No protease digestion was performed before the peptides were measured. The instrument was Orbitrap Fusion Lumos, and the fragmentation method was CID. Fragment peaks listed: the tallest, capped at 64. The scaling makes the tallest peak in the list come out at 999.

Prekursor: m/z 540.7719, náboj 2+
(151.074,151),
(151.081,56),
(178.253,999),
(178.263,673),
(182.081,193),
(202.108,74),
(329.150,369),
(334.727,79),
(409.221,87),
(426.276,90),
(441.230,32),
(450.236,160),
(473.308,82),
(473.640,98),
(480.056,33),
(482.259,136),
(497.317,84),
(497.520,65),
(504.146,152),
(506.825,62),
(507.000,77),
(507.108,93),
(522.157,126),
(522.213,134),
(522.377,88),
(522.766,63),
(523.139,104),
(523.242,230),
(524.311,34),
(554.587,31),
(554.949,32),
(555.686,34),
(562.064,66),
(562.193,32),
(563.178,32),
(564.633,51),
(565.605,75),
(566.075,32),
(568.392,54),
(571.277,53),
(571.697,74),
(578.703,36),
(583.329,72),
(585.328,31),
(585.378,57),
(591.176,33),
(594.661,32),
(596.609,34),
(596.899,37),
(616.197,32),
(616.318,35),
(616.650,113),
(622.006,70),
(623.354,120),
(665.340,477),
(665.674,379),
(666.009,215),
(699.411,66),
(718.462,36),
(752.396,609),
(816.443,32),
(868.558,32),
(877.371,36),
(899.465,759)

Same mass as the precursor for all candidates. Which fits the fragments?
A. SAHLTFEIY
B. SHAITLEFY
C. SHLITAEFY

B
Per candidate, the matched b and y ions number 5 for A, 8 for B and 6 for C.

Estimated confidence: 0.99
Fragment assignments:
y1: 182.081
y2: 329.150
b4: 409.221
b8-H2O++: 441.230
b8++: 450.236
y4: 571.277
b6: 623.354
b7: 752.396
b8: 899.465